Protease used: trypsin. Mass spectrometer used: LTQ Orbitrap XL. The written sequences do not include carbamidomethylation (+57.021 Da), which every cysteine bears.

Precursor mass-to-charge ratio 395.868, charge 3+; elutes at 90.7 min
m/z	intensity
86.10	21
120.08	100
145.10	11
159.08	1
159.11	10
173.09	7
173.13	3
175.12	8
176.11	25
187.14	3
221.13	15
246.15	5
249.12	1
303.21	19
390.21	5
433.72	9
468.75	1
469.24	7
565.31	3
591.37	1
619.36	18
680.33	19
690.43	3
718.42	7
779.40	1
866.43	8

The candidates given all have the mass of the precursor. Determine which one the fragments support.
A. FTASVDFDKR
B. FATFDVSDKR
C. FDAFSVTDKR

Option A, FTASVDFDKR. Matched b and y ions by option: 10 for A, 4 for B and 2 for C.

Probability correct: 99%
Matched peaks:
* 175.12 = y1
* 303.21 = y2
* 565.31 = y4
* 680.33 = y5
* 779.40 = y6
* 390.21 = y6^2
* 866.43 = y7
* 433.72 = y7^2
* 469.24 = y8^2
* 249.12 = b2
* 221.13 = a2
* 145.10 = int. TA-CO
* 159.08 = int. AS
* 173.09 = int. TA
* 120.08 = imm. F